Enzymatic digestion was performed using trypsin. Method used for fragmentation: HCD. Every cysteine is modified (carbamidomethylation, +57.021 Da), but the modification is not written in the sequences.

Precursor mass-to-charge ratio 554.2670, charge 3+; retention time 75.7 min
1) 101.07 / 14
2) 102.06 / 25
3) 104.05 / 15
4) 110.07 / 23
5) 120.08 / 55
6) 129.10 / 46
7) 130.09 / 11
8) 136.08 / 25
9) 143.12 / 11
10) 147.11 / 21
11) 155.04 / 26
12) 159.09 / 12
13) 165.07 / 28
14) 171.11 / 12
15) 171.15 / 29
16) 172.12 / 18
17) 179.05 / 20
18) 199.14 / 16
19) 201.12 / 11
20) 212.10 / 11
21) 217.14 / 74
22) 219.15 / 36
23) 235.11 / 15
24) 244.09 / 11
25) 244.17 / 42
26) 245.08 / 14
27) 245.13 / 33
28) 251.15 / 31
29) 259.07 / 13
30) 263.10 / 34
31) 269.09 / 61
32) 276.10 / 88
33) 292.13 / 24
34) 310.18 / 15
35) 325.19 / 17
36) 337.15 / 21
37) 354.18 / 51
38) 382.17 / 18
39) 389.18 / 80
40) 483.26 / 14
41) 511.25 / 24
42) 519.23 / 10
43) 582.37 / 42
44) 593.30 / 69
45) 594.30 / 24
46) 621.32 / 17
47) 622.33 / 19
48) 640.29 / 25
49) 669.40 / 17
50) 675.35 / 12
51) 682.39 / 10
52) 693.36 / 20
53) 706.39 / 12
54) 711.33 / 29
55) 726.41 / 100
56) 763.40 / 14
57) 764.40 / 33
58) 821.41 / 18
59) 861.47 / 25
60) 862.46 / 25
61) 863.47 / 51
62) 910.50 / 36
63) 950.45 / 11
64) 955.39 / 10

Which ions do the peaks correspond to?
* 593.30 = b6
* 129.10 = y1-18
* 251.15 = b2
* 711.33 = y6
* 136.08 = Y immonium
* 102.06 = E immonium
* 640.29 = y5
* 511.25 = y4
* 110.07 = H immonium
* 147.11 = y1
* 821.41 = b8
* 310.18 = y2
* 706.39 = b7
* 950.45 = b9
* 130.09 = y1-17
* 955.39 = y8

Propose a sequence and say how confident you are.
HLGLGDLDEAESNYK
Probability: 0.99

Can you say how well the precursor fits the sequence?
From the calculated m/z, 554.2653, an error of +3.1 ppm follows.

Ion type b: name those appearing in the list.
b2, b6, b7, b8 and b9.